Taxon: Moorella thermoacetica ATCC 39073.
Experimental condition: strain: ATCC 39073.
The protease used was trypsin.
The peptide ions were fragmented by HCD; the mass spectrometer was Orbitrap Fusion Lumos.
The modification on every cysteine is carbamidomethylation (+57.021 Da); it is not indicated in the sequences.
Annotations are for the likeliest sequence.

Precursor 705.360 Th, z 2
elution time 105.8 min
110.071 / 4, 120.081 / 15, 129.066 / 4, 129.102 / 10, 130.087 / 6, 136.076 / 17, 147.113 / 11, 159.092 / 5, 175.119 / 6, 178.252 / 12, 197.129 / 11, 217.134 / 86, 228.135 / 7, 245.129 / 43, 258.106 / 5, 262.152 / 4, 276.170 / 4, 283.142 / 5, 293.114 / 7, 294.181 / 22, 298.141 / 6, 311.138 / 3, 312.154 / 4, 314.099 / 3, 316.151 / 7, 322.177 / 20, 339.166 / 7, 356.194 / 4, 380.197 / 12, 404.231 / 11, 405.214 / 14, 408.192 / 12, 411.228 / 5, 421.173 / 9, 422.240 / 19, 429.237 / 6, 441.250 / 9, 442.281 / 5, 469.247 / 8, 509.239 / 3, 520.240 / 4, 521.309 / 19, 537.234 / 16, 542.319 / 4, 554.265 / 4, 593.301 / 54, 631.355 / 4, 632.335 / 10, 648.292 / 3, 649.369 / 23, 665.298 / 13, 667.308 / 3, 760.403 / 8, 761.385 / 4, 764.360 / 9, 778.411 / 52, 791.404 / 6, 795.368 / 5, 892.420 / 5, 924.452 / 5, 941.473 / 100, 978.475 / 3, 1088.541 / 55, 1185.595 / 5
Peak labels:
120.081 → imm(F)
129.102 → y(1)-H2O
130.087 → y(1)-NH3
136.076 → imm(Y)
147.113 → y(1)
197.129 → a(2)
217.134 → int. PF-CO
228.135 → int. QV
245.129 → int. PF
276.170 → y(2)-H2O
283.142 → int. FY-CO
293.114 → int. YE
294.181 → y(2)
311.138 → int. FY
322.177 → b(3)
356.194 → int. QVQ
404.231 → y(3)-H2O
405.214 → y(3)-NH3
408.192 → int. PFY
421.173 → int. YEQ
422.240 → y(3)
441.250 → a(4)
469.247 → b(4)
520.240 → int. YEQV
521.309 → y(4)
537.234 → int. PFYE
593.301 → y(9)^2
632.335 → y(5)-NH3
649.369 → y(5)
665.298 → int. PFYEQ
760.403 → y(6)-H2O
761.385 → y(6)-NH3
764.360 → int. PFYEQV
778.411 → y(6)
924.452 → y(7)-NH3
941.473 → y(7)
1088.541 → y(8)
1185.595 → y(9)
Candidate: [Gln->pyro-Glu]-QIPFYEQVQFK, 99%
Mods: cyclisation to pyroglutamate on the N-terminus
Calculated mass: 1408.7027 Da
Intensity explained: 84%
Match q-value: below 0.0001
Precursor neutral mass: 1408.705 Da
Order not shown by the fragments: Q1-I2